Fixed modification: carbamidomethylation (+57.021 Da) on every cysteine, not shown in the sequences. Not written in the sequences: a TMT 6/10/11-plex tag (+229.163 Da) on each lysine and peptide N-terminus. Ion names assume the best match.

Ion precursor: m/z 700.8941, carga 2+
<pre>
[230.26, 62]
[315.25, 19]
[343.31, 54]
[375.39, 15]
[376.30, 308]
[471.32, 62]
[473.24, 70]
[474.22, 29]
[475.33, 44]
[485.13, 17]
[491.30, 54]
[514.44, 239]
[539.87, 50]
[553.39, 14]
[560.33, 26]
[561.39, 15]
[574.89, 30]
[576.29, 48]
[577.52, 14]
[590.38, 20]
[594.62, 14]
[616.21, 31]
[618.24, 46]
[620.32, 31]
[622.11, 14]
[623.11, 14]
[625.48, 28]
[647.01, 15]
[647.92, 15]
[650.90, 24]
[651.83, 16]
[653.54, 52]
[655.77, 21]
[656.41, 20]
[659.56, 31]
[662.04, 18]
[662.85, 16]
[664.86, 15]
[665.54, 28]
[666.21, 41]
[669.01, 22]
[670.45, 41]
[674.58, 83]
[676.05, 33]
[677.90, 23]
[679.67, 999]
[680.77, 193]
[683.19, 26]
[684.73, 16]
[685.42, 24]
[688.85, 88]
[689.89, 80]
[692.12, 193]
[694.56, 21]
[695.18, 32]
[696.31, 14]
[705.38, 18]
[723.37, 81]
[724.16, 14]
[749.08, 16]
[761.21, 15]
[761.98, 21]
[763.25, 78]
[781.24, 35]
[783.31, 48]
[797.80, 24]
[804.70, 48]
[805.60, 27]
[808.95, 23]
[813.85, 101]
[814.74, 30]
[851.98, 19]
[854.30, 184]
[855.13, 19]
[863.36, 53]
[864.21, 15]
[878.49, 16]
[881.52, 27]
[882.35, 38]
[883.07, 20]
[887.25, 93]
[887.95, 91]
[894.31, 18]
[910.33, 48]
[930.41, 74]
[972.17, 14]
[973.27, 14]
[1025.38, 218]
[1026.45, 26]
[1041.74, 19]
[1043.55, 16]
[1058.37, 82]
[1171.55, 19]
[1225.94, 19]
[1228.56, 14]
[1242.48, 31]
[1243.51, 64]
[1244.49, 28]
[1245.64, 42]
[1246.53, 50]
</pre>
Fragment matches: {"376.30": "y1 +K", "491.30": "y2 +D", "620.32": "y3 +E", "783.31": "y4 +Y", "930.41": "y5 +F", "1058.37": "y6 +Q", "343.31": "b1 +L", "471.32": "b2 +Q", "618.24": "b3 +F", "1025.38": "b6 +YED", "473.24": "y2-H2O", "692.12": "p-H2O^2+", "1026.45": "b6 iso1"}
Match: LQFYEDK
Reliability: 0.99
Not ruled out: nothing close
PTMs: only the fixed ones; Elemental formula: C60[13C]8H103N11[15N]2O18; Precursor error: -1.2 ppm; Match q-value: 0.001; From protein: Tyrosine-protein kinase JAK2 (Jak2, Q62120); Residues: 763-769; Residues the ladder does not order: none

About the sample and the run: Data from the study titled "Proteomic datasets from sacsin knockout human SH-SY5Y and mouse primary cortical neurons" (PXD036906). The sample material stems from Mus musculus. Proteolytic enzyme: trypsin. How were the ions fragmented? By CID. Low-resolution MS/MS; allow 0.5 m/z on fragment masses.